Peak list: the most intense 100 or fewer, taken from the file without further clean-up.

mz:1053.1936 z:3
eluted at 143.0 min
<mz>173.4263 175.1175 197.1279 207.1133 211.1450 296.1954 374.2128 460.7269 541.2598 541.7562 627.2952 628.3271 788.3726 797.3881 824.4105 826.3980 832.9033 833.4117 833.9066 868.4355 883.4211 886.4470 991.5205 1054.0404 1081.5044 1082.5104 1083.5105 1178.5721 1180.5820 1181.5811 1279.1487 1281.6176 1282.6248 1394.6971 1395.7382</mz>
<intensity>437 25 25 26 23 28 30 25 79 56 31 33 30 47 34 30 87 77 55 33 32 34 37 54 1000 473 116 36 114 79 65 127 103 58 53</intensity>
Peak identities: 175.1175 (y1+ +R) | 374.2128 (y3+ +AQ) | 1081.5044 (y9+) | 541.2598 (y9++) | 1180.5820 (y10+ +V) | 1281.6176 (y11+ +T) | 1394.6971 (y12+ +I) | 628.3271 (b6+) | 991.5205 (b9+ +SYL) | 797.3881 (b15++) | 832.9033 (b16++ +A) | 296.1954 (b3-NH3+) | 788.3726 (b15-H2O++) | 197.1279 (internal VP) | 541.7562 (y9++ 13C) | 833.4117 (b16++ 13C) | 833.9066 (b16++ 13C2) | 1082.5104 (y9+ 13C) | 1083.5105 (y9+ 13C2) | 1181.5811 (y10+ 13C) | 1282.6248 (y11+ 13C)
Candidates, best first:
#1 LKADAESYLGESVTEAVITVPAYFNDAQR | highly likely, 90%
Elemental formula: C140H217N35O48
Monoisotopic mass: 3156.5615 Da
Share of listed intensity explained: 75%
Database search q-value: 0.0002
From protein: Chaperone protein DnaK (dnaK, A0ABV1DDA4)
Location: 99-127
Protein's organism: Enterocloster hominis
Order not shown by the fragments: L1-E6, S7-L9, G10-E15, P21-D26, A27-Q28

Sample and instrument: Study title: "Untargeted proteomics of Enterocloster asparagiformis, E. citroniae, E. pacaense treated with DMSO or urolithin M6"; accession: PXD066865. The sample: material: cell lysate; treatment: vehicle (DMSO); time: 4 h. The protease used was trypsin. The peptides were measured on Orbitrap Fusion.